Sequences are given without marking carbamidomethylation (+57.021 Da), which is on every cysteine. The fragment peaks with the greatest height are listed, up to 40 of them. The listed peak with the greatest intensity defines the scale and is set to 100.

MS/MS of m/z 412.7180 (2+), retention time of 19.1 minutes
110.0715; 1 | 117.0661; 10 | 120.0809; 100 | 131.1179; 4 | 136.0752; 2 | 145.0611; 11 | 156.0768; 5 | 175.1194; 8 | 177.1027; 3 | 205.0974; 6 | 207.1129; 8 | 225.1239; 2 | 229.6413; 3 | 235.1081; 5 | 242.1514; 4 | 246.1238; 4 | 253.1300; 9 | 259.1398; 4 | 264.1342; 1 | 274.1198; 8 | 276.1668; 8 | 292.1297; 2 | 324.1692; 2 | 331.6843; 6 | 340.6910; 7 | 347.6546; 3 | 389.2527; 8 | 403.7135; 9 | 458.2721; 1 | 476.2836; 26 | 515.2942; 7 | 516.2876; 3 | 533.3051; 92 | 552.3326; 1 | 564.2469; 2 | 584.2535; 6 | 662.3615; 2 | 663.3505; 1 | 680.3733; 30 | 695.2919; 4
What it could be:
1. GSFGSITR - 99%
PTMs: none
Molecular formula: C35H57N11O12
Bonds covered: 6 of 7
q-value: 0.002
Protein match: Filamin-C (Flnc, Q8VHX6)
Protein positions: 2233-2240
Taxon: Mus musculus
Residues the ladder does not order: G1-S2
Fragment annotation:
- y1, 175.1194
- y2, 276.1668
- y3, 389.2527
- y4, 476.2836
- y5, 533.3051
- y6, 680.3733
- y6++, 340.6910
- b2, 145.0611
- b3, 292.1297
- y2-NH3, 259.1398
- y4-H2O, 458.2721
- y4-H2O++, 229.6413
- y5-H2O, 515.2942
- y6-H2O, 662.3615
- y6-NH3, 663.3505
- y6-H2O++, 331.6843
- b3-H2O, 274.1198
- a2, 117.0661
- a3, 264.1342
- p-H2O++, 403.7135
- internal FG-CO, 177.1027
- internal FG, 205.0974
- internal SF-CO, 207.1129
- internal SF, 235.1081
- immonium F, 120.0809

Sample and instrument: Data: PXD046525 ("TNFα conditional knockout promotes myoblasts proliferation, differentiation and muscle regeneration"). Sample source (organism): Mus musculus. Sample conditions: material: primary myoblasts; genotype: floxed control (Tnf flox); time: 2 days differentiation; extract: cytoplasmic protein fraction. Proteins were proteolysed with trypsin. Acquired on Orbitrap Exploris 480 with HCD.